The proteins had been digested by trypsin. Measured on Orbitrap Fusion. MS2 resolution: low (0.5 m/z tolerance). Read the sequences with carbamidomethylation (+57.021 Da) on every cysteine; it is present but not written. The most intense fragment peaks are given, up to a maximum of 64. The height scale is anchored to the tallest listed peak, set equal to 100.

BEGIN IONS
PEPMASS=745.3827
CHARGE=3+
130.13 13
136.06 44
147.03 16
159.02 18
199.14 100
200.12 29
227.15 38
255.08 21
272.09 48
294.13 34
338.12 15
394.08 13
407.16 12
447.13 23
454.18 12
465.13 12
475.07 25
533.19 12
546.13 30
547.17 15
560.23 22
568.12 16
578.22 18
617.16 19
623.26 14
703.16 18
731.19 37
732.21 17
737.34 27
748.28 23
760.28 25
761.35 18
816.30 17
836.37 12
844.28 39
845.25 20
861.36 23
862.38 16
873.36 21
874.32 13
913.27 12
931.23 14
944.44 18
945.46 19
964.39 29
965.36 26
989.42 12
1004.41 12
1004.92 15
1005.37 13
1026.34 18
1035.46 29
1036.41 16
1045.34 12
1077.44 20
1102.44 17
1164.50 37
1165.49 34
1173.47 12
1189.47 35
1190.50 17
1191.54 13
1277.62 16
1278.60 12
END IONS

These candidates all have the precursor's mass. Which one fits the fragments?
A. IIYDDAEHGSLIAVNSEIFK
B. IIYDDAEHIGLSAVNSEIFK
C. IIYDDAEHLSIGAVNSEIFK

It is C, IIYDDAEHLSIGAVNSEIFK.

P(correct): 99%
Identified fragments: 136.06 -> imm(Y); 147.03 -> y1+; 199.14 -> a2+; 227.15 -> b2+; 294.13 -> y2+; 407.16 -> y3+; 454.18 -> y8++; 623.26 -> y5+; 737.34 -> y6+; 836.37 -> y7+; 964.39 -> y9+; 1004.92 -> y18++; 1035.46 -> b19-H2O++; 1077.44 -> y10+; 1164.50 -> y11+; 1165.49 -> y11+ iso1; 1277.62 -> y12+; 1278.60 -> y12+ iso1